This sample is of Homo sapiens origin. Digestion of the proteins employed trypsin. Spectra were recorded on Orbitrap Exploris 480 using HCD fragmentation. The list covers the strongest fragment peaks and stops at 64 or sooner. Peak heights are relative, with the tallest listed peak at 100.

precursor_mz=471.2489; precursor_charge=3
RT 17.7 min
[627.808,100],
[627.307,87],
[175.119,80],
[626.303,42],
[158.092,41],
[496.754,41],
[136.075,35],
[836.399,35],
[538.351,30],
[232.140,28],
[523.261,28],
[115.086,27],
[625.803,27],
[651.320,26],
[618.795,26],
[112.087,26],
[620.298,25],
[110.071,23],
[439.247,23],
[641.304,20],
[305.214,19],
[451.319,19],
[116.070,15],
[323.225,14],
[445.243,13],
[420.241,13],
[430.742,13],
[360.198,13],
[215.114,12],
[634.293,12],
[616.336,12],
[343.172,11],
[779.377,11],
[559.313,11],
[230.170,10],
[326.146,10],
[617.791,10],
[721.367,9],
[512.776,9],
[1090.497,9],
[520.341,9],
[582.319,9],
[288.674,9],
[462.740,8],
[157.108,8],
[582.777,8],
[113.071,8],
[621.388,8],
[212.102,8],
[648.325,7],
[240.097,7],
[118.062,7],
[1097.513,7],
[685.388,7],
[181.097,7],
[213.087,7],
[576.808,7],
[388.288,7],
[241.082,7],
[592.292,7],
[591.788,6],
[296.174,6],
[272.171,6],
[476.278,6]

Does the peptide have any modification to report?
Yes, it carries a TMTpro tag on the N-terminus.

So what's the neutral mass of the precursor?
The calculation (m/z − 1.00728) × 3 returns 1410.725 Da.

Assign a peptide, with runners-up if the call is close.
[+304.2071]-DRGQQYQGR (secure)

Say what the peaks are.
  175.119 y1
  158.092 y1-NH3
  496.754 y8^2
  136.075 imm Y
  836.399 y7
  232.140 y2
  523.261 y4
  651.320 y5
  112.087 imm R-NH3
  305.214 intact tag
  445.243 b5^2
  420.241 b1
  360.198 y3
  215.114 y2-NH3
  634.293 y5-NH3
  616.336 b3-NH3
  343.172 y3-NH3
  779.377 y6
  559.313 b2-NH3
  288.674 b2^2
  157.108 y1-H2O

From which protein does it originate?
Prothrombin (F2, P00734), residues 216 to 224.

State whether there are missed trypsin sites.
The peptide has 1, after R2.

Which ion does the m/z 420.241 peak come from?
The ion b1 gives the peak at m/z 420.241; it corresponds to the first residue (D), charge 1+.